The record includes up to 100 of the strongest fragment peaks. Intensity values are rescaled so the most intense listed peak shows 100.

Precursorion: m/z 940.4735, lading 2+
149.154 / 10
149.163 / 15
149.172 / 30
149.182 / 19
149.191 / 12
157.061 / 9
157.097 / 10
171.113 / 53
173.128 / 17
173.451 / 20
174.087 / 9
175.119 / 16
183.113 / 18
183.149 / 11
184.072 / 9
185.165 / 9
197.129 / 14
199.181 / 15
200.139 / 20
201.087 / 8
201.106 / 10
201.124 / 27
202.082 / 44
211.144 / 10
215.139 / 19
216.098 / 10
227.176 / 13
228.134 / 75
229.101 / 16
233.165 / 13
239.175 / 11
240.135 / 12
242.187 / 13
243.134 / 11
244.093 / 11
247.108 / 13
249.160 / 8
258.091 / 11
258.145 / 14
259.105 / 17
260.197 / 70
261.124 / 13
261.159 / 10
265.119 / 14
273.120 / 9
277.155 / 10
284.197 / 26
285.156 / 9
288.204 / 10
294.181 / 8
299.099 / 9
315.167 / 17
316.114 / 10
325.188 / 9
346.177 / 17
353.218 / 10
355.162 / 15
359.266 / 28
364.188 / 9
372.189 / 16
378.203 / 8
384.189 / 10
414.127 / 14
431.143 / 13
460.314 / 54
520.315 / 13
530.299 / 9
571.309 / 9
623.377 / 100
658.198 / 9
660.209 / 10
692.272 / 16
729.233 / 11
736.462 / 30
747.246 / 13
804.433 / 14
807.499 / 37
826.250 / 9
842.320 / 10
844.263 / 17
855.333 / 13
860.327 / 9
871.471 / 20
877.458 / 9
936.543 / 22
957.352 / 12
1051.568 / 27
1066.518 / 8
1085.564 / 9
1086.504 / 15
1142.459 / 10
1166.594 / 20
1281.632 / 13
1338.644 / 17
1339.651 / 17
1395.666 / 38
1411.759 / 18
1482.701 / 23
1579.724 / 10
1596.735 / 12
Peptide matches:
1) GIINSGGDDDEAIYTVLK	0.90
Modified residues: none
Formula: C81H130N20O31
Precursor error: +6.0 ppm
Share of listed intensity explained: 44%
Bonds covered: 15 of 17
Protein match: Efflux ABC transporter, permease protein (HMPREF0397_0849, D5RCB4)
Residues: 197-214
Species: Fusobacterium nucleatum
Precursor neutral mass: 1878.932 Da
Residues the ladder does not order: G1-I2, L17-K18
Matched peaks: b2 171.113; SGG-H2O internal 184.072; SGG internal 202.082; y2-H2O 242.187; NSG internal 259.105; y2 260.197; b3 284.197; INS internal 315.167; DEA internal 316.114; YTV-H2O internal 346.177; y3 359.266; YTV internal 364.188; INSG internal 372.189; IYT internal 378.203; DDEA internal 431.143; y4 460.314; y5 623.377; y6 736.462; y7 807.499; y8 936.543; y9 1051.568; y10 1166.594; y11 1281.632; y12 1338.644; y12 M+1 1339.651; y13 1395.666; y14 1482.701; y15-NH3 1579.724; y15 1596.735

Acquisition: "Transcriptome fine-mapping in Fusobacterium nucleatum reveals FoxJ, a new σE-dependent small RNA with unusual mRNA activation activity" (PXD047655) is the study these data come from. Source organism: Fusobacterium nucleatum subsp. nucleatum ATCC 23726. Conditions of this sample: strain: ATCC 23726; material: cells; genome: NZ_CP028109.1. The digest was prepared with trypsin. Instrument: Orbitrap Fusion; fragmentation: HCD.